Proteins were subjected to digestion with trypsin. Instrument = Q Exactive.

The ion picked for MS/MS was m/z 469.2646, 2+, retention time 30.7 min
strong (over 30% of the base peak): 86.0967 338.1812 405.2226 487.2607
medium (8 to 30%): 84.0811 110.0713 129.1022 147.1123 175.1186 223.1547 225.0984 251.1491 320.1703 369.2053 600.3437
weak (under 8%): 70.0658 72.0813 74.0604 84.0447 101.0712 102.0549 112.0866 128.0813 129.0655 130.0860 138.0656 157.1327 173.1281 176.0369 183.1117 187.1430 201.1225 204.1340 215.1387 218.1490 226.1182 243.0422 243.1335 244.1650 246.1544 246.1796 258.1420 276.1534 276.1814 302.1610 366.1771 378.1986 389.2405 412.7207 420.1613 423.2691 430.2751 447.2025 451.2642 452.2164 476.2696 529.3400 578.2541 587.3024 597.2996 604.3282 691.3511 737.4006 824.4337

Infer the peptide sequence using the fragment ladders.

The precursor at m/z 469.2646 with charge 2+ has a neutral mass of 936.515 Da.

Beginning at water plus a proton (19.018), read the y ions from the C-terminus:
y1 175.1186: +156.1008 = R
y(n) 487.2607: +312.1421 = a gap of unknown composition
y(n) 600.3437: +113.0830 = L/I
y(n) 737.4006: +137.0569 = H
y(n) 824.4337: +87.0331 = S
End of the y ladder to MH+: 113.09 = L/I

Starting from a proton (1.007), the b series reads from the N-terminus:
b2 201.1225: +200.1152 = maybe L/I + S, or T + V; order not shown
b3 338.1812: +137.0587 = H
b4 451.2642: +113.0830 = L/I

Sequence with mass gaps: LSHL[312.1421]R. Any L could be I.

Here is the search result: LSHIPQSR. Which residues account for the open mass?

The gap of 312.1421 is PQS, calculated 312.143.
Calculated mass 936.514 Da; observed 936.515 Da.

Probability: 0.99
Fragment annotation: 70.07 imm(P); 84.04 imm(Q-17); 86.10 imm(L/I); 101.07 imm(Q); 110.07 imm(H); 112.09 imm(R-17); 173.13 a2; 175.12 y1; 183.11 b2-18; 201.12 b2; 223.15 int. HI-28; 225.10 int. SH; 226.12 int. PQ; 251.15 int. HI; 320.17 b3-18; 338.18 b3; 369.21 y6(2+); 412.72 y7(2+); 423.27 a4; 451.26 b4; 487.26 y4; 600.34 y5; 737.40 y6; 824.43 y7